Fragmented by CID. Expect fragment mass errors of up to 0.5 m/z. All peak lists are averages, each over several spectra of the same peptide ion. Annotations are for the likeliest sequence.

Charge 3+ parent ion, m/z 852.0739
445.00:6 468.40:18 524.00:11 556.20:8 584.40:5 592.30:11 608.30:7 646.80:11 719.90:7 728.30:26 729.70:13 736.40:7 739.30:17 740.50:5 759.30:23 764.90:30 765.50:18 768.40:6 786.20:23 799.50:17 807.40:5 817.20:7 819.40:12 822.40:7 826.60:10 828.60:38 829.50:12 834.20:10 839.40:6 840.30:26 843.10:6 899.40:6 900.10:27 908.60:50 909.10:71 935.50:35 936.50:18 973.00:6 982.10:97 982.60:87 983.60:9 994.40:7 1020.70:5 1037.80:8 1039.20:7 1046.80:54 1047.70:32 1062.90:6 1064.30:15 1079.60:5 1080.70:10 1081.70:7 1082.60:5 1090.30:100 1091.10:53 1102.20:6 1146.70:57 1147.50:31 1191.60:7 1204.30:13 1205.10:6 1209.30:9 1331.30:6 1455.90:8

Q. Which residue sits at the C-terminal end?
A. R = arginine.

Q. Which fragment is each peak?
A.
935.50	y8
468.40	y8^2
1064.30	y9
646.80	y11^2
1455.90	y12
728.30	y12^2
828.60	y14^2
982.10	y16^2
1046.80	y17^2
1090.30	y18^2
1146.70	y19^2
764.90	y19^3
1204.30	y20^2
592.30	b5
819.40	y14-H2O^2
739.30	y6 or b6
908.60	y15^2 or b15^2
936.50	y8 isotope

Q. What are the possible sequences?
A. FDLSEFC[Carbamidomethyl]SIYDLEPVGAHLWR, probability 99%